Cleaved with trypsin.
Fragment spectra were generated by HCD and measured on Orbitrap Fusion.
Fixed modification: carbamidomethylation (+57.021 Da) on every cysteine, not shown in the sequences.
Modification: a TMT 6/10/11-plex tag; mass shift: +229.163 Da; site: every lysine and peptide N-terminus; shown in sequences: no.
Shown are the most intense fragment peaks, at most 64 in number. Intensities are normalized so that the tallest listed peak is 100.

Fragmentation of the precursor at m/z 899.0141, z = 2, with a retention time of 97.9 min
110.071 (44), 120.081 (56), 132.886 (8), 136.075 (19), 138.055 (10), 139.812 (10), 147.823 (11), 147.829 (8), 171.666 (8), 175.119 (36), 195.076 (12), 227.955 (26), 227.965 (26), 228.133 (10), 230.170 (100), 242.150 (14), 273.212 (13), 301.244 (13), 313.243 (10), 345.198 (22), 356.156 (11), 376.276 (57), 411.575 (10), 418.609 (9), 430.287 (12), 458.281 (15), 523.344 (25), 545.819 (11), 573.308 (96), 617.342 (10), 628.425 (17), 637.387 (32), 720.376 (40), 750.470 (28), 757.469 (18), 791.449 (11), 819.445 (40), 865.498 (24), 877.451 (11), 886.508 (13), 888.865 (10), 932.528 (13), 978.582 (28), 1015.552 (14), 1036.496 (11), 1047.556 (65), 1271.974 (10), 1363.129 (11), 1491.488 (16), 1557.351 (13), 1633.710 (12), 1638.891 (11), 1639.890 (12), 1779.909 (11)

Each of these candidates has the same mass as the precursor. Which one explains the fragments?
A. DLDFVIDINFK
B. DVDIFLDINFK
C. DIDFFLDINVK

A, namely DLDFVIDINFK.

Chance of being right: 99%
Annotated peaks:
120.081	imm F
228.133	IN internal
230.170	intact tag
345.198	b1
376.276	y1
430.287	a2
458.281	b2
523.344	y2
573.308	b3
637.387	y3
720.376	b4
750.470	y4
791.449	a5
819.445	b5
865.498	y5
932.528	b6
978.582	y6
1047.556	b7